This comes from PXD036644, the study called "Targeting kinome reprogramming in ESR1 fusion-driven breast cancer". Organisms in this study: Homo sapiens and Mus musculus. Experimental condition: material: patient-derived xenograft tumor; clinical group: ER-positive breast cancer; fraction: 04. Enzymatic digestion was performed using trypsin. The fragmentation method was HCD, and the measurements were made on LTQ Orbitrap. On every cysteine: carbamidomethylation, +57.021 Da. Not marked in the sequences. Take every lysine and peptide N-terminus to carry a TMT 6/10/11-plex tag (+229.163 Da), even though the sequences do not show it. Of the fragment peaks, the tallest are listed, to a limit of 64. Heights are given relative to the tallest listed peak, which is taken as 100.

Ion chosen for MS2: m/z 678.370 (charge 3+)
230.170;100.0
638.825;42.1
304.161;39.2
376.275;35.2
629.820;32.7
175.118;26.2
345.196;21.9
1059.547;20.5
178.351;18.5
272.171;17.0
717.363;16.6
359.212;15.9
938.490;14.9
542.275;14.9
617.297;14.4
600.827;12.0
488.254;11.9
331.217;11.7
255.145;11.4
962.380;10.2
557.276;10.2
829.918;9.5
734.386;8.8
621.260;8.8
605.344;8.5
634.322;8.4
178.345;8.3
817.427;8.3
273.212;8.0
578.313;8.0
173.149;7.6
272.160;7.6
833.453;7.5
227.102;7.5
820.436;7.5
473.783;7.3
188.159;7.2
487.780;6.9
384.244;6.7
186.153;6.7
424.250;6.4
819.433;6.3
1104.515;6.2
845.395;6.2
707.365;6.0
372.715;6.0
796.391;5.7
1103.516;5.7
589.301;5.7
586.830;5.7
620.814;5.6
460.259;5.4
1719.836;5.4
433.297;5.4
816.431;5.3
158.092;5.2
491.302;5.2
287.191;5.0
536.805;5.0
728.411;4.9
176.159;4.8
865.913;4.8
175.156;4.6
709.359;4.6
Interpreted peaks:
* 230.170 = whole tag
* 376.275 = y1+
* 1059.547 = y7+
* 717.363 = y4-NH3+
* 359.212 = b1+
* 617.297 = b3+
* 600.827 = b6++
* 488.254 = b2+
* 331.217 = a1+
* 734.386 = y4+
* 605.344 = y3+
* 833.453 = y5+
* 487.780 = b4++
* 589.301 = a3+
* 460.259 = a2+
* 816.431 = y5-NH3+
* 491.302 = y2+
Best hit: EEEKPEVENDK
Chance of being right: 99%
Chemical formula: C79[13C]12H148N17[15N]3O31 | Calculated mass: 2032.0933 Da | Matched intensity: 38% | Bond coverage: 9 of 10 | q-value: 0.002 | Protein: Nuclear receptor corepressor 2 (NCOR2, Q9Y618) | Residues: 532-542 | Neutral mass: 2032.088 Da | Stretches of unproven order: P5-E6